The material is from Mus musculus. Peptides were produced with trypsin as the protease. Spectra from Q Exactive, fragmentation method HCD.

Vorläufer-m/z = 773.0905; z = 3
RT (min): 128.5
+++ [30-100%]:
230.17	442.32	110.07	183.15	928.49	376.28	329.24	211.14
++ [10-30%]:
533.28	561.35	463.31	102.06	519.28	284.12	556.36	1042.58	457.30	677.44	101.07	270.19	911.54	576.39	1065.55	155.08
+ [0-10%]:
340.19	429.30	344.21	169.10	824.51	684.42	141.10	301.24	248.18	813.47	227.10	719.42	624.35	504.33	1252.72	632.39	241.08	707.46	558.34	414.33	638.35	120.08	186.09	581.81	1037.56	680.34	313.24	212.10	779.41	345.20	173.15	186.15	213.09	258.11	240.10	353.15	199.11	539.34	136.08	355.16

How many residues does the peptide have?
Residues: 16.

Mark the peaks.
230.17 tag ion
110.07 imm. H
928.49 b6
376.28 y1
533.28 b7++
463.31 y2
102.06 imm. E
556.36 b3
1042.58 y7
457.30 b2
677.44 y4
101.07 imm. Q
911.54 y6
576.39 y3
1065.55 b7
429.30 a2
344.21 b1
824.51 y5
684.42 b4
813.47 b5
1252.72 y9
638.35 b9++
120.08 imm. F
581.81 b8++
1037.56 a7
539.34 b3-NH3

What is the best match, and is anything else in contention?
(tmt)-NIVQEDHPIMSFTISK(tmt)
ID confidence: 99%

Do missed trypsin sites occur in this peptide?
Zero missed sites.

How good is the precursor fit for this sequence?
Theory gives m/z 773.0924; the error is then -2.4 ppm.

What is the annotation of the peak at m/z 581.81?
Assignment for m/z 581.81: b8++, i.e. the first 8 residues (NIVQEDHP), charge 2+.

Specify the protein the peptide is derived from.
WD repeat-containing protein 26 (Wdr26, Q8C6G8), residues 501 to 516.